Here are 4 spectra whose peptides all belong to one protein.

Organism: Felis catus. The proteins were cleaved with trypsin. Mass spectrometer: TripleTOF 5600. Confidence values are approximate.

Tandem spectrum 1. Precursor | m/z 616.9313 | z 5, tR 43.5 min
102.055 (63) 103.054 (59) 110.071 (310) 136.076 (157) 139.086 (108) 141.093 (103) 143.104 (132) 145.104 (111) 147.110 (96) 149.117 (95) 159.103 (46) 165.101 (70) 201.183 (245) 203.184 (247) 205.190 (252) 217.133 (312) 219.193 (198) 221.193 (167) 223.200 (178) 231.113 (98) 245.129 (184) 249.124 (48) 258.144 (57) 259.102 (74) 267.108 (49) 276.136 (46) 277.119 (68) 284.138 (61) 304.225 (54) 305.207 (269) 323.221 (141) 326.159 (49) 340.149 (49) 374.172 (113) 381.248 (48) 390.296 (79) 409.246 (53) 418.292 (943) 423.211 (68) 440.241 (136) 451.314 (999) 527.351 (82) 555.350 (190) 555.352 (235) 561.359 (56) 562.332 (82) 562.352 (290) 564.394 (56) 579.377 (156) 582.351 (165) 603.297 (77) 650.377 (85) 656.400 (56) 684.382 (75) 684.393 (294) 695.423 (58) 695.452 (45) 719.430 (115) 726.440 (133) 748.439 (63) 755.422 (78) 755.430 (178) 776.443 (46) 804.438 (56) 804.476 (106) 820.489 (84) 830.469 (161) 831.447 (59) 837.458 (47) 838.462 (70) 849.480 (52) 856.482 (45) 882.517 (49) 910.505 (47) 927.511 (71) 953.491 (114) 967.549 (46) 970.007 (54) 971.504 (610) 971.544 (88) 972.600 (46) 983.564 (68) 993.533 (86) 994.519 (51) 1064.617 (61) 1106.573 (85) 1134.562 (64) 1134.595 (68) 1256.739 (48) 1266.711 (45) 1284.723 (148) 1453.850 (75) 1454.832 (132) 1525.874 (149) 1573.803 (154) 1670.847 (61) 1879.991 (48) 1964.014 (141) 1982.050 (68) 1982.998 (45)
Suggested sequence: (itraq8)-LHEATDYPWRPPLTPFEFQK(itraq8)
Assignment confidence: confident
Alternatives: none
Marked peaks:
- 102.055: imm E
- 110.071: imm H
- 136.076: imm Y
- 217.133: internal-PF-CO
- 245.129: internal-PF
- 267.108: internal-HE
- 284.138: internal-PW
- 390.296: a1
- 418.292: b1
- 451.314: y1
- 527.351: a2
- 555.352: b2
- 561.359: y2-H2O
- 562.352: y2-NH3
- 579.377: y2
- 603.297: internal-YPWR
- 656.400: a3
- 684.393: b3
- 726.440: y3
- 755.430: b4
- 838.462: b5-H2O
- 856.482: b5
- 953.491: b6-H2O
- 971.504: b6
- 1106.573: a7
- 1134.562: b7
- 1573.803: b10
- 1670.847: b11
- 1964.014: b14-H2O
- 1982.050: b14

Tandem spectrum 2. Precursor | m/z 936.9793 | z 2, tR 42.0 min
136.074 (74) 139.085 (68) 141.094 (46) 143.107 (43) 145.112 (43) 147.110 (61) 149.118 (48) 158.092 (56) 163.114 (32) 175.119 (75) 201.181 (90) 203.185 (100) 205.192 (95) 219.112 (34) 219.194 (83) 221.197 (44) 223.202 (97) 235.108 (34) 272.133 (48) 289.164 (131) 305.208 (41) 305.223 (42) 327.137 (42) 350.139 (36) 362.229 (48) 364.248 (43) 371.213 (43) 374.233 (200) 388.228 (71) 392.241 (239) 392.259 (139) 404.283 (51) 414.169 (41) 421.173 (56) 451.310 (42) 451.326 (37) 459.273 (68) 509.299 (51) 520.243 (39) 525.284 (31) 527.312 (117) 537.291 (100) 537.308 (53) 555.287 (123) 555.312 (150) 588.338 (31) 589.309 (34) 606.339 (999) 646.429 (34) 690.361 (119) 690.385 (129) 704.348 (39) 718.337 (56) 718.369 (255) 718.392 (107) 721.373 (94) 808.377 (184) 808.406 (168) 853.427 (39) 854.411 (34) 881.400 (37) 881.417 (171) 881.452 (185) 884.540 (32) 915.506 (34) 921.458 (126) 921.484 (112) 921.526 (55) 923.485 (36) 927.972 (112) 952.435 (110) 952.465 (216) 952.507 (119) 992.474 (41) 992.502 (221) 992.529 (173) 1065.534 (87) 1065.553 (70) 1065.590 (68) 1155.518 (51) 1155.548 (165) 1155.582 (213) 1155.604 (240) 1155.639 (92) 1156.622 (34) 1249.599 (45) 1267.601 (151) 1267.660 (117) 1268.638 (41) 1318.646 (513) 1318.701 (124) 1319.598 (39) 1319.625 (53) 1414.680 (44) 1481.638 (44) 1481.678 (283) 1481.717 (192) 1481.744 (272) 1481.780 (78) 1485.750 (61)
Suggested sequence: (itraq8)-SYYYAISDFAVGGR
Assignment confidence: confident
Alternatives: none
Marked peaks:
- 136.074: imm Y
- 158.092: y1-NH3
- 175.119: y1
- 219.112: internal-FA
- 235.108: internal-YA
- 272.133: y3-NH3
- 289.164: y3
- 327.137: internal-YY
- 350.139: internal-SDF
- 364.248: a1
- 388.228: y4
- 392.241: b1
- 421.173: internal-SDFA
- 459.273: y5
- 527.312: a2
- 537.291: b2-H2O
- 555.312: b2
- 589.309: y6-NH3
- 606.339: y6
- 690.385: a3
- 704.348: y7-NH3
- 718.369: b3
- 721.373: y7
- 808.406: y8
- 881.452: b4
- 921.484: y9
- 927.972: precursor-H2O++
- 952.465: b5
- 992.529: y10
- 1065.553: b6
- 1155.582: y11
- 1249.599: b8-H2O
- 1267.601: b8
- 1318.646: y12
- 1414.680: b9
- 1481.717: y13
- 1485.750: b10

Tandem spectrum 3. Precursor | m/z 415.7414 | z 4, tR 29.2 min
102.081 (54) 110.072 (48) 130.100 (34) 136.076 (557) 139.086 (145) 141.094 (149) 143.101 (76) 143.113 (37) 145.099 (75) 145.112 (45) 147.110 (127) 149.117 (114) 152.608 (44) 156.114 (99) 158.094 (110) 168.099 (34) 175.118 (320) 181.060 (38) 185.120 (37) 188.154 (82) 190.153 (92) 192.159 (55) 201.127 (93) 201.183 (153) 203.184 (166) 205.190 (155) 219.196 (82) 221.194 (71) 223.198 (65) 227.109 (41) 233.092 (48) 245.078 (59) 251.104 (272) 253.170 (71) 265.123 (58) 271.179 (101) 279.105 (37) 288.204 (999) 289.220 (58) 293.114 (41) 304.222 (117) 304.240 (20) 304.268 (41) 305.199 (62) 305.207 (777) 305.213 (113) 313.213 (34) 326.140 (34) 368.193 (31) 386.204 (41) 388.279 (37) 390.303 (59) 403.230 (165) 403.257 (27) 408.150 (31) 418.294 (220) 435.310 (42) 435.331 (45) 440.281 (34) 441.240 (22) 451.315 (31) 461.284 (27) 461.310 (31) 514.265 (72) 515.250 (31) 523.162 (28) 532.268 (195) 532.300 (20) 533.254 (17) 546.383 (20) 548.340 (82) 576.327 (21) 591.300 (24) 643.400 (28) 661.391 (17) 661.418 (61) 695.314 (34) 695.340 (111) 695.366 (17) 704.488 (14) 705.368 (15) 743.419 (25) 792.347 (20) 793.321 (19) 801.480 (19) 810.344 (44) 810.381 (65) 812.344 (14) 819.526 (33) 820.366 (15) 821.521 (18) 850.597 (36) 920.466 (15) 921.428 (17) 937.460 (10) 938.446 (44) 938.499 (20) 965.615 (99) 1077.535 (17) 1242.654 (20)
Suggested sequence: (itraq8)-LK(itraq8)DYEDLR
Assignment confidence: confident
Alternatives: none
Marked peaks:
- 136.076: imm Y
- 158.094: y1-NH3
- 175.118: y1
- 271.179: y2-NH3
- 288.204: y2
- 305.213: cleaved tag
- 386.204: y3-NH3
- 390.303: a1
- 403.230: y3
- 418.294: b1
- 514.265: y4-H2O
- 515.250: y4-NH3
- 523.162: internal-DYED
- 532.268: y4
- 695.340: y5
- 743.419: b7++
- 792.347: y6-H2O
- 793.321: y6-NH3
- 810.344: y6
- 850.597: b2
- 965.615: b3
- 1242.654: y7

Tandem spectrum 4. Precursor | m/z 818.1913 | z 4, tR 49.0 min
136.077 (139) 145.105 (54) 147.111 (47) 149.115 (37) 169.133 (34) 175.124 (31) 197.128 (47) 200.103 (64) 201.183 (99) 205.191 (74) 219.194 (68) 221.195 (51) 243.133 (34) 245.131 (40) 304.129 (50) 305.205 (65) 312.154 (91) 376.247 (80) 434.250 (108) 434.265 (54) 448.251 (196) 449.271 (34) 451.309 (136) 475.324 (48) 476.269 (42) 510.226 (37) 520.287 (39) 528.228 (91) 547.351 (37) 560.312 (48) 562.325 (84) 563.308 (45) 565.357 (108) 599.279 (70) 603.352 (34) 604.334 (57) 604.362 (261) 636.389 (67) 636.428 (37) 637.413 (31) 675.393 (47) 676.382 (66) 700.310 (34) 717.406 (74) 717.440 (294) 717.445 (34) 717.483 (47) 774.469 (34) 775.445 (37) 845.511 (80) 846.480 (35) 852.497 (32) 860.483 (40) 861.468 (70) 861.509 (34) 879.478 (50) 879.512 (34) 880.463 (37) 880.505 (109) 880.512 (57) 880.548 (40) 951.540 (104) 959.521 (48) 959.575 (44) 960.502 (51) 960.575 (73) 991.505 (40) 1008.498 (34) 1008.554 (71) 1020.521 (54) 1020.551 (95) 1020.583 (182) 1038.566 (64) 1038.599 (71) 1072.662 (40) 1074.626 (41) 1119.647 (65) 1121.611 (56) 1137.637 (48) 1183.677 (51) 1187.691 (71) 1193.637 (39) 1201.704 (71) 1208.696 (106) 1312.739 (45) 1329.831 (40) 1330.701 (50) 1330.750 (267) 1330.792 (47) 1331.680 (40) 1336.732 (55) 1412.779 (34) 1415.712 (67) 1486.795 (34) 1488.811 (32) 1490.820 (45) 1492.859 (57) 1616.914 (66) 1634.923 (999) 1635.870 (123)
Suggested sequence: (itraq8)-AVEIYASVAQLTPVDSEALENEANK(itraq8)
Assignment confidence: confident
Alternatives: none
Marked peaks:
- 136.077: imm Y
- 312.154: internal-PVD
- 376.247: b1
- 451.309: y1
- 475.324: b2
- 528.228: internal-PVDSE
- 547.351: y2-H2O
- 565.357: y2
- 604.362: b3
- 636.389: y3
- 717.445: b4
- 861.468: y5-H2O
- 879.478: y5
- 880.505: b5
- 951.540: b6
- 991.505: y6-NH3
- 1020.551: b7-H2O
- 1038.566: b7
- 1119.647: b8-H2O
- 1121.611: y7
- 1137.637: b8
- 1208.696: b9
- 1336.732: b10

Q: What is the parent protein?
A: Laminin subunit gamma 1 (LAMC1, A0ABI7WDT1).